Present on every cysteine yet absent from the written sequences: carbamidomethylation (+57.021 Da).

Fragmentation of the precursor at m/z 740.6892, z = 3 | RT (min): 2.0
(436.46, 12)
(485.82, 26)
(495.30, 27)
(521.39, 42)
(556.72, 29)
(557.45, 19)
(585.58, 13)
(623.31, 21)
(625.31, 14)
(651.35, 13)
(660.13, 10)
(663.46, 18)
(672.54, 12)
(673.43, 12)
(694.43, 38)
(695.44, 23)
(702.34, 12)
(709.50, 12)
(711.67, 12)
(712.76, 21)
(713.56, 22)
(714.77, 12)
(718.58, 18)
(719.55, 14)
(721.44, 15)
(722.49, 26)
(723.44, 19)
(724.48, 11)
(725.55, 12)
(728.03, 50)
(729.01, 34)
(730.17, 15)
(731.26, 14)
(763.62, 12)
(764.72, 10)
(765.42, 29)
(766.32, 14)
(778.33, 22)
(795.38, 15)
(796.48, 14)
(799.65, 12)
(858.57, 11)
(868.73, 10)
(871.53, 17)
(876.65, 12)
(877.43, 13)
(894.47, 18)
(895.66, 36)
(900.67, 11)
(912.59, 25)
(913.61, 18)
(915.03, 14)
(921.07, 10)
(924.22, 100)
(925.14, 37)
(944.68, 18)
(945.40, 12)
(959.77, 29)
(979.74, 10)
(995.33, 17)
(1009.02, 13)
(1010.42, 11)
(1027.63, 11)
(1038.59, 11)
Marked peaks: {"y4": 495.30, "y5 +Q": 623.31, "y6 +A": 694.43, "y7 +A": 765.42, "y8 +F": 912.59, "y9 +N[+0.9840]": 1027.63, "y13^2": 713.56, "b5": 625.31, "b7 +GL": 795.38, "b8 +V": 894.47, "b15^2": 799.65, "b18^2 +QYQ": 1009.02, "b7-NH3": 778.33, "b8-NH3": 877.43, "y7+i": 766.32, "y8+i": 913.61}
Suggested sequence: NTDFFGLVEGLN[+0.9840]FAAQYQGK
Posterior probability: 85%
Alternative assignments: other, probability 15%
PTMs: deamidation on N12 | Monoisotopic mass: 2219.0535 Da | Precursor error: -3.5 ppm | Intensity explained: 25% | Backbone bonds with an ion: 10 of 19 | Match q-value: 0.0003 | Order not shown by the fragments: N1-F5, G6-L7, E9-L11, Y17-Q18, G19-K20

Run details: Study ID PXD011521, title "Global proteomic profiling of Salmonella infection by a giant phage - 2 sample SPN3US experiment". Cells pelleted and boiled in SDS buffer; SDS-PAGE with six gel slices per lane; TCEP reduction, iodoacetamide alkylation, trypsin digestion; label-free HPLC-ESI-MS/MS on an LTQ Orbitrap Velos Pro. The protease used was trypsin. Acquisition was done on LTQ Orbitrap Velos. Fragment m/z values are accurate only to about 0.5.